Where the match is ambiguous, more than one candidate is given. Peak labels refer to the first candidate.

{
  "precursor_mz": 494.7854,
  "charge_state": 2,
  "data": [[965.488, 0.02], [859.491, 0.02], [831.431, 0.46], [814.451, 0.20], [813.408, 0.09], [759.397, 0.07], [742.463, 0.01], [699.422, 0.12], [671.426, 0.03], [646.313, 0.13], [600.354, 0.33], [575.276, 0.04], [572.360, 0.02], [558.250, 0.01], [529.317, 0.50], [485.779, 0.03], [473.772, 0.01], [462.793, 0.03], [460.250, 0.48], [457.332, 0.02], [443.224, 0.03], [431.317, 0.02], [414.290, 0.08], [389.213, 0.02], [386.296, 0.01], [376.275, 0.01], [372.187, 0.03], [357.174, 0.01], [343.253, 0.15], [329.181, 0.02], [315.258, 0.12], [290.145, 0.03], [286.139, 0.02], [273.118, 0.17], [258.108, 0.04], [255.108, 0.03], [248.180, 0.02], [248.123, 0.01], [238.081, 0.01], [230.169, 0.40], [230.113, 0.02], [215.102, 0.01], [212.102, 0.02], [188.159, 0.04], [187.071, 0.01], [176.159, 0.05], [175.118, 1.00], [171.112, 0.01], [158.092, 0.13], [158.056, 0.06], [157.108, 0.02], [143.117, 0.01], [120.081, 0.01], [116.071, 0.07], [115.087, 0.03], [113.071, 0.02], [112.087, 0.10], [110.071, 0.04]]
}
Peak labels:
- y1 +R, 175.118
- y2 +D, 290.145
- y3 +V, 389.213
- y4 +A, 460.250
- y5 +D, 575.276
- y6 +A, 646.313
- b1 +[TMT6plex]-I, 343.253
- b2 +A, 414.290
- b3 +D, 529.317
- b4 +A, 600.354
- b5 +V, 699.422
- b6 +D, 814.451
- y1-H2O, 157.108
- y1-NH3, 158.092
- y2-NH3, 273.118
- y3-NH3, 372.187
- y4-NH3, 443.224
- y5-NH3, 558.250
- a1, 315.258
- a2, 386.296
- a4, 572.360
- a5, 671.426
- precursor-H2O++, 485.779
- int AV-CO, 143.117
- int AV, 171.112
- int AD, 187.071
- int VD, 215.102
- int ADA, 258.108
- int DAV, 286.139
- int ADAV, 357.174
- R-NH3 immonium, 112.087
- tag ion, 230.169
Match: [TMT6plex]-IADAVDR
Estimated confidence: high
Elemental formula: C39[13C]4H74N11[15N]O14
Error: +1.1 ppm
Explained intensity: 78%
Source protein: phosphatidylinositol-3,5-bisphosphate 3-phosphatase (NEMVEDRAFT_v1g241000, A7RVM7)
Residues: 362-368
Species: Nematostella vectensis
Precursor neutral mass: 987.556 Da
Residues the ladder does not order: none

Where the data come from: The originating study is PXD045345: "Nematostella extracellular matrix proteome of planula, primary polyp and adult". Origin (species): Nematostella vectensis. The sample: material: decellularized mesoglea (extracellular matrix). Proteins were subjected to digestion with trypsin. Tandem mass spectra were obtained on Q Exactive.